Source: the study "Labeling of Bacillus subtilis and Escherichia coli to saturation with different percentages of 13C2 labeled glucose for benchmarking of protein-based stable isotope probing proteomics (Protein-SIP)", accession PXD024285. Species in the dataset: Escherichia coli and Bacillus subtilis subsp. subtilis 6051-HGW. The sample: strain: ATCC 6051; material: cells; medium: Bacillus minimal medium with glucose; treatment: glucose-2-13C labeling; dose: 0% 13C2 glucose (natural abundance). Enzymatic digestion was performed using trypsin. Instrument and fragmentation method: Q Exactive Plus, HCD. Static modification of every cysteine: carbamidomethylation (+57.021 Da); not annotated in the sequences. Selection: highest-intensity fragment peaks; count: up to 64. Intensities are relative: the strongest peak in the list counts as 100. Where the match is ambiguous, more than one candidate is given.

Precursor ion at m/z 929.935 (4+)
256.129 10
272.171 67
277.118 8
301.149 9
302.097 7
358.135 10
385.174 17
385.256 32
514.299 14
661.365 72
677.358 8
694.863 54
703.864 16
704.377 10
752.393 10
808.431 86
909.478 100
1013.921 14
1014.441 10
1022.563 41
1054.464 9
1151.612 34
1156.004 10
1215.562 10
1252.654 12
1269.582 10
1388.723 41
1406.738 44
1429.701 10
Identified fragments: 272.171 y2; 385.256 y3; 514.299 y4; 661.365 y5; 808.431 y6; 909.478 y7; 1022.563 y8; 1151.612 y9; 1252.654 y10; 1406.738 y12; 703.864 y12^2; 301.149 b3; 1013.921 b17^2; 1156.004 b20^2; 1388.723 y12-H2O; 694.863 y12-H2O^2; 1054.464 b18-H2O^2; 256.129 internal PGT; 277.118 internal FE; 302.097 internal GDE; 358.135 internal NQD; 385.174 internal PGTE
Leading candidate: SVNQDEPTMYHLFYGDEVANPGTELTFFEIPR
Conf.: 90%
Not ruled out: none
Share of listed intensity explained: 91%
Source protein: Putative ring-cleaving dioxygenase MhqA (mhqA, O34689)
Organism: Bacillus subtilis
Observed mass: 3715.711 Da
Stretches of unproven order: S1-N3, Q4-E17, V18-N20, P21-G22, P31-R32